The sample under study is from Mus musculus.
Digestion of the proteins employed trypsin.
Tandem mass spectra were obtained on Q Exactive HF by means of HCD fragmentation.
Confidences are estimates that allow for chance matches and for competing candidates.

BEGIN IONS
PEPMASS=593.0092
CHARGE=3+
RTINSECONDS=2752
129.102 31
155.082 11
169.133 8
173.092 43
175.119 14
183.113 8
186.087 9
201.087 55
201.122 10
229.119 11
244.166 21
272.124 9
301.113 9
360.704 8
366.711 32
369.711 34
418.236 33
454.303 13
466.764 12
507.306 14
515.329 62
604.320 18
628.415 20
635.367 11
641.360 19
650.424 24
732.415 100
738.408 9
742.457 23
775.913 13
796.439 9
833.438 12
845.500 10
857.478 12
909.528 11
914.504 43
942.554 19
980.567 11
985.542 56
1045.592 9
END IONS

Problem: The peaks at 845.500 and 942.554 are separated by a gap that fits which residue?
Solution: Peak-to-peak difference 97.054; matches proline (P), residue mass 97.053.

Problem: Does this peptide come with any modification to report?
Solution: No, none to report.

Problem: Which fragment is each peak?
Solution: 507.306 [y4]; 635.367 [y5 +Q]; 732.415 [y6 +P]; 366.711 [y6²⁺]; 845.500 [y7 +L]; 942.554 [y8 +P]; 186.087 [b2 +GQ]; 301.113 [b3 +D]; 641.360 [b6 +IKV]; 738.408 [b7 +P]; 369.711 [b7²⁺]; 418.236 [b8²⁺ +P]; 466.764 [b9²⁺ +P]; 1045.592 [b10 +L]; 129.102 [y1-H2O]; 360.704 [b7-H2O²⁺]; 914.504 [b9-H2O]; 201.122 [int. DI-CO]; 229.119 [int. DI]

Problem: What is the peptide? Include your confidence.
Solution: GQDIKVPPPLPQFGRK (99%)

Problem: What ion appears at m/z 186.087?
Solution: The peak at m/z 186.087 is b2: the first 2 residues (GQ), charge 1+.